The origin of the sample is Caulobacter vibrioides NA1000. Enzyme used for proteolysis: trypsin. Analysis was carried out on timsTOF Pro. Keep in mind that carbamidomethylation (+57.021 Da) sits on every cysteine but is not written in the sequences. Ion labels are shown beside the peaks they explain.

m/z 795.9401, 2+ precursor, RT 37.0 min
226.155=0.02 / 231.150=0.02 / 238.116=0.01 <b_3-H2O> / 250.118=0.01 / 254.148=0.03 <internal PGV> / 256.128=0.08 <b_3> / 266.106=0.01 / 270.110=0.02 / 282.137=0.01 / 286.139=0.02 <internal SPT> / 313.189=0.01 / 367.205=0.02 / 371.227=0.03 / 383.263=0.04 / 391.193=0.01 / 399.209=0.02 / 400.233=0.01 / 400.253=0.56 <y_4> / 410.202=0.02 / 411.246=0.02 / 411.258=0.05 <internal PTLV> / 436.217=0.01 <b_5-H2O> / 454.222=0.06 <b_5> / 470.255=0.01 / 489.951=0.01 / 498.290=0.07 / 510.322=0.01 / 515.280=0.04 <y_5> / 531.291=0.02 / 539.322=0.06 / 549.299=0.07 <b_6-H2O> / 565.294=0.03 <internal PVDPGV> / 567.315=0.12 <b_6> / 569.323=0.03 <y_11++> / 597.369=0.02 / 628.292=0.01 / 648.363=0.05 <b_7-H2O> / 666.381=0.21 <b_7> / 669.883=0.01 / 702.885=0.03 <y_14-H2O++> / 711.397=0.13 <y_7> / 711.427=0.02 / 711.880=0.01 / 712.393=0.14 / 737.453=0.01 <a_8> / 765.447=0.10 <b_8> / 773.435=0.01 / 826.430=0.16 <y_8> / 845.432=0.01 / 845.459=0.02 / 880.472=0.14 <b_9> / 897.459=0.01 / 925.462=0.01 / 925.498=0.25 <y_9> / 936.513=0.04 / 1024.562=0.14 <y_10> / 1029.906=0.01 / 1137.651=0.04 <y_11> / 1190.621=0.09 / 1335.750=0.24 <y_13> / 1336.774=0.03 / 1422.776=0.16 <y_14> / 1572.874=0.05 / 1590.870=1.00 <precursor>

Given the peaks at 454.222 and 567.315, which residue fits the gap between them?
Gap 113.093: leucine or isoleucine (L/I), residue mass 113.084.

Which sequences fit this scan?
#1 PASPTLVVDPVDPGVK (99%)

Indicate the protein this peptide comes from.
Beta sliding clamp (dnaN, B8GXP6), residues 349 to 364.

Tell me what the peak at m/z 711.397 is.
The signal at m/z 711.397 is annotated y_7: the last 7 residues (PVDPGVK), charge 1+.